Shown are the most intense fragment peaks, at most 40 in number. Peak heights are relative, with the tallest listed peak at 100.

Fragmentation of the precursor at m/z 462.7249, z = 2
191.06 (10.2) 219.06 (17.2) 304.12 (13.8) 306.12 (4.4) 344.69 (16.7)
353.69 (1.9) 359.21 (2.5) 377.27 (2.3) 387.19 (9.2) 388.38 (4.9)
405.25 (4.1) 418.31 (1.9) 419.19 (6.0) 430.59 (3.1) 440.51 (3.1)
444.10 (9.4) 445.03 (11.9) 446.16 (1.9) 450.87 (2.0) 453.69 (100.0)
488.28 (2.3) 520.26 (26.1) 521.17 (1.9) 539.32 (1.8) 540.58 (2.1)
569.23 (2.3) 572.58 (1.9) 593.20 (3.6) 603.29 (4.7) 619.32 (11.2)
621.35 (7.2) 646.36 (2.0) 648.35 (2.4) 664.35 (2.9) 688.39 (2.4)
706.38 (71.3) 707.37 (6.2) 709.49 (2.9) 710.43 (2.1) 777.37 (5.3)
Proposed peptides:
#1 FASVTDER 0.99
Calculated mass: 923.4349 Da | Precursor mass error: +0.4 ppm | Bonds covered: 6 of 7 | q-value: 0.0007 | From protein: Beta-galactosidase (SAMN02745229_02533, A0A1M5ZPK9) | Order not fixed by the main ion series: E7-R8
Fragment annotation: a2 = 191.06, b2 = 219.06, y2 = 304.12, b3 = 306.12, y6-H2O++ = 344.69, a4 = 377.27, b4-H2O = 387.19, b4 = 405.25, y3 = 419.19, precursor-H2O++ = 453.69, b5-H2O = 488.28, y4 = 520.26, y4 iso1 = 521.17, b6-H2O = 603.29, y5 = 619.32, b6 = 621.35, y6-H2O = 688.39, y6 = 706.38, y6 iso1 = 707.37, y7 = 777.37

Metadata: Sample details: medium: YCFA medium. Digested with trypsin. The technique used to fragment the peptides was CID. Fragment m/z values are accurate only to about 0.5.